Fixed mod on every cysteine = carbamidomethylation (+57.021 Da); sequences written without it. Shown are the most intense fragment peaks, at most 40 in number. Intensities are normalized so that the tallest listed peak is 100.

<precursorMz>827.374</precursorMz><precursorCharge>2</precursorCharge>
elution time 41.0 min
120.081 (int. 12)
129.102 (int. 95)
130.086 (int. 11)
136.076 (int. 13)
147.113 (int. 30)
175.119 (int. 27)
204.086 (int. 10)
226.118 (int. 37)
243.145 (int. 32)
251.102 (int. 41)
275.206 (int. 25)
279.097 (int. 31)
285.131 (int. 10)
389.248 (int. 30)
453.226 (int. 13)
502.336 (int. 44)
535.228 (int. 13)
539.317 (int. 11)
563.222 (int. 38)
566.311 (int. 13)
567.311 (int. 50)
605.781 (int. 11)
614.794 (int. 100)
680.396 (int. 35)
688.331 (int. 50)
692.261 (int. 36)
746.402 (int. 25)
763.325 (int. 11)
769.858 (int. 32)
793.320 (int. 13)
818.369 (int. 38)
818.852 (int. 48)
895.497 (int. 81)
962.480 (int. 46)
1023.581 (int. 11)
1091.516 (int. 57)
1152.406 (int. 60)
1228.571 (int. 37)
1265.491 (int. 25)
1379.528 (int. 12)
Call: DYFHETDEDINKK
Confidence: confident
Share of listed intensity explained: 77%
Observed mass: 1652.733 Da
Stretches of unproven order: E8-D9
Marked peaks:
imm. F: 120.081
y1-H2O: 129.102
y1-NH3: 130.086
imm. Y: 136.076
y1: 147.113
internal-NK: 243.145
a2: 251.102
y2: 275.206
b2: 279.097
internal-FH: 285.131
y3: 389.248
y4: 502.336
a4: 535.228
b4: 563.222
y10-H2O²⁺: 605.781
y10²⁺: 614.794
y11²⁺: 688.331
b5: 692.261
y6: 746.402
y12²⁺: 769.858
b6: 793.320
prec-H2O²⁺: 818.369
prec-NH3²⁺: 818.852
y8: 962.480
y9: 1091.516
b9: 1152.406
y10: 1228.571
b10: 1265.491
b11: 1379.528

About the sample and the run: The proteins had been digested by trypsin.